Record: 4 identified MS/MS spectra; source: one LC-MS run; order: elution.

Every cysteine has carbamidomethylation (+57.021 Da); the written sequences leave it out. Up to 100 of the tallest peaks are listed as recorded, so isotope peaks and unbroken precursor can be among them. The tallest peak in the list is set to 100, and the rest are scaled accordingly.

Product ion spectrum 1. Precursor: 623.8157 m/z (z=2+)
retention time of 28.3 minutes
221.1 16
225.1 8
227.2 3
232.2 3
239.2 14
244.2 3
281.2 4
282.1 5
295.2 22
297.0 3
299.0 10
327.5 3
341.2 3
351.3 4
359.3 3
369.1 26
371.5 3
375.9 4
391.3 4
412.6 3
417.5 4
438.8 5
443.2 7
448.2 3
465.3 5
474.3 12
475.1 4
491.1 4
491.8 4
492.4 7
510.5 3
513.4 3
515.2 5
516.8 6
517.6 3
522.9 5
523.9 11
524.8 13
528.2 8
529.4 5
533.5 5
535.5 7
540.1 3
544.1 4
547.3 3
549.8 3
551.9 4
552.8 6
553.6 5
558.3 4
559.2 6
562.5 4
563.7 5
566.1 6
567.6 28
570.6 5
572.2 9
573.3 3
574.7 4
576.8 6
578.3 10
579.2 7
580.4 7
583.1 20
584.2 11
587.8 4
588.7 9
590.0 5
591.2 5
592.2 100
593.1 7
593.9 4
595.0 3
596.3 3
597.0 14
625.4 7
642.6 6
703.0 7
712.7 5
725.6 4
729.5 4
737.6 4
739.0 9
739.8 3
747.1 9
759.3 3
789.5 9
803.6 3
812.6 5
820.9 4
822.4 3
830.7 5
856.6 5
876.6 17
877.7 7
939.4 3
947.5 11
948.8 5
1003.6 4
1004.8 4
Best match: LSVASFNHM(ox)PK
ID confidence: near certain
Fragment assignments:
| m/z | ion |
|---|---|
| 244.2 | y2 |
| 391.3 | y3 |
| 474.3 | y8^2+ |
| 523.9 | y9^2+ |
| 528.2 | y4 |
| 567.6 | y10^2+ |
| 789.5 | y6 |
| 856.6 | b8 |
| 876.6 | y7 |
| 877.7 | y7 M+1 |
| 947.5 | y8 |
| 1003.6 | b9 |

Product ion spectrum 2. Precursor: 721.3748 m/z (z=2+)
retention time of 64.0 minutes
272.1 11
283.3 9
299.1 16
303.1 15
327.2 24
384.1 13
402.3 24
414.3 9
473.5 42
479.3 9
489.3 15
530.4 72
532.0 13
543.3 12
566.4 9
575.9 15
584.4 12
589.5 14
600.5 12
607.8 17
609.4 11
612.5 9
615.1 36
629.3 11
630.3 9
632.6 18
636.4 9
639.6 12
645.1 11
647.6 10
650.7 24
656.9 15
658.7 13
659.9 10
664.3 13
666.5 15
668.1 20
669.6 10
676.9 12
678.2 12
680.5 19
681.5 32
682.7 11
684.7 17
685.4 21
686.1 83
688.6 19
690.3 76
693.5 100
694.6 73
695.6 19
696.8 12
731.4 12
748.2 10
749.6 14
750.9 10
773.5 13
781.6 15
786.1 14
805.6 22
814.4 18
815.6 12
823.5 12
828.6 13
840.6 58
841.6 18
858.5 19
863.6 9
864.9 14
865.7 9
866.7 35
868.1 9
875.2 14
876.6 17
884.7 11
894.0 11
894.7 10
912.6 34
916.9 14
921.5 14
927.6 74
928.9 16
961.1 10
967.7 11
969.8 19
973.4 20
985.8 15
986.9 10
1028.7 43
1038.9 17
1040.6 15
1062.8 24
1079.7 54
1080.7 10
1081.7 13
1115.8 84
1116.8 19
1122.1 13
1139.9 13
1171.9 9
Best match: AAAISTSFYGAVQR
ID confidence: near certain
Fragment assignments:
| m/z | ion |
|---|---|
| 402.3 | y3 |
| 414.3 | b5 |
| 473.5 | y4 |
| 530.4 | y5 |
| 584.4 | b7-H2O |
| 615.1 | y11^2+ |
| 686.1 | y13^2+ |
| 693.5 | y6 |
| 749.6 | b8 |
| 823.5 | y7-NH3 |
| 840.6 | y7 |
| 841.6 | y7 M+1 |
| 912.6 | b9 |
| 927.6 | y8 |
| 1028.7 | y9 |
| 1040.6 | b11 |
| 1115.8 | y10 |
| 1116.8 | y10 M+1 |

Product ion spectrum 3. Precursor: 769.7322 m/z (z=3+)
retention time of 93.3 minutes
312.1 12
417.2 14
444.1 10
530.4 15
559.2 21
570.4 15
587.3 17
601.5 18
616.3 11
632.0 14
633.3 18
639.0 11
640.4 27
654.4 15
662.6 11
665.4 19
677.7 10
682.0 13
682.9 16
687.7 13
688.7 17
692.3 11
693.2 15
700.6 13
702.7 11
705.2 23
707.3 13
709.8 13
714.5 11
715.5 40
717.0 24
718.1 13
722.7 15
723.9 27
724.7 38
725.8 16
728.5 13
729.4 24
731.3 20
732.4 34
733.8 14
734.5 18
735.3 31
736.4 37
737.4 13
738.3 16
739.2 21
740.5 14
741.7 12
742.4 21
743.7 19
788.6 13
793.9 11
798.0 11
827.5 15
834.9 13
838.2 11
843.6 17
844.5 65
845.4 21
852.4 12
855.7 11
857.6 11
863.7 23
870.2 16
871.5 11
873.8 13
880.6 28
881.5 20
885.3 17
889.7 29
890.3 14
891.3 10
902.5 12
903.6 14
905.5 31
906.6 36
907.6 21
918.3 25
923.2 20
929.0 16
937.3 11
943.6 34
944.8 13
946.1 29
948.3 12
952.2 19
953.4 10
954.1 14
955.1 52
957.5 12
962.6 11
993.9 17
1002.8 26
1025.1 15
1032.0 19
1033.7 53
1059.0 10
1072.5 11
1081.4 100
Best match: QLSAAGSKYIDTEVENAINGVK
ID confidence: near certain
Fragment assignments:
| m/z | ion |
|---|---|
| 417.2 | y4 |
| 530.4 | y5 |
| 601.5 | y6 |
| 682.9 | b13^2+ |
| 715.5 | y7 |
| 732.4 | b14^2+ |
| 844.5 | y8 |
| 845.4 | y8 M+1 |
| 889.7 | b17^2+ |
| 906.6 | b9 |
| 907.6 | b9 M+1 |
| 943.6 | y9 |
| 1033.7 | y20^2+ |
| 1081.4 | b21^2+ |

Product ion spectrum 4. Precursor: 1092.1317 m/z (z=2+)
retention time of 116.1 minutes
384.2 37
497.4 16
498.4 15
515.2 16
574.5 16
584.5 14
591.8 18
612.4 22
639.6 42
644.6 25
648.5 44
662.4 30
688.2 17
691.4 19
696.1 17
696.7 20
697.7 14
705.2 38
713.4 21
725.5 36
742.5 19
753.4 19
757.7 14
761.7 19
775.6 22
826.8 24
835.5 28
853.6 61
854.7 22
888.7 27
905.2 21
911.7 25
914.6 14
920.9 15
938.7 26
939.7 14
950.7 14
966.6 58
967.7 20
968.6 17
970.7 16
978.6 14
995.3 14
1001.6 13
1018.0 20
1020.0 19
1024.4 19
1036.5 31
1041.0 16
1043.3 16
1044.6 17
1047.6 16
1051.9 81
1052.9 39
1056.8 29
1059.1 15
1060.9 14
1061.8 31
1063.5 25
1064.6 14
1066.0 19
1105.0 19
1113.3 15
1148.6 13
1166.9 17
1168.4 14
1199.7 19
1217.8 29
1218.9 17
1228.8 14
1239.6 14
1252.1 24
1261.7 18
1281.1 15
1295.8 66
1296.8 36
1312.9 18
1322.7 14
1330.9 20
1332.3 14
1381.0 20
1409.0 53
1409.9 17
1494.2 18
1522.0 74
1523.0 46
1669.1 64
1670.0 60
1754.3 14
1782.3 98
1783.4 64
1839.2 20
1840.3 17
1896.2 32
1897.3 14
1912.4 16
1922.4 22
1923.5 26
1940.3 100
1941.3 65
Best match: LNRNNLQLLSELLFLGTPK
ID confidence: near certain
Fragment assignments:
| m/z | ion |
|---|---|
| 384.2 | b3 |
| 612.4 | b5 |
| 648.5 | b11^2+ |
| 662.4 | y6 |
| 705.2 | b12^2+ |
| 725.5 | b6 |
| 775.6 | y7 |
| 835.5 | b7-H2O |
| 853.6 | b7 |
| 854.7 | b7 M+1 |
| 888.7 | y8 |
| 938.7 | a8 |
| 966.6 | b8 |
| 967.7 | b8 M+1 |
| 1061.8 | b9-H2O |
| 1166.9 | b10 |
| 1217.8 | y11 |
| 1218.9 | y11 M+1 |
| 1295.8 | b11 |
| 1296.8 | b11 M+1 |
| 1312.9 | y12-H2O |
| 1330.9 | y12 |
| 1409.0 | b12 |
| 1409.9 | b12 M+1 |
| 1522.0 | b13 |
| 1523.0 | b13 M+1 |
| 1669.1 | b14 |
| 1670.0 | b14 M+1 |
| 1782.3 | b15 |
| 1783.4 | b15 M+1 |
| 1839.2 | b16 |
| 1840.3 | b16 M+1 |
| 1940.3 | b17 |
| 1941.3 | b17 M+1 |

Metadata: Taxonomy: Gallus gallus. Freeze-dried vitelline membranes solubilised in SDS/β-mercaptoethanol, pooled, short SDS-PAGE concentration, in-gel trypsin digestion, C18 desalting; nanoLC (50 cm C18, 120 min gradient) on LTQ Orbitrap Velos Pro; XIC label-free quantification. The digest was prepared with trypsin. Analysis was carried out on LTQ Orbitrap Velos. MS2 resolution: low (0.5 m/z tolerance).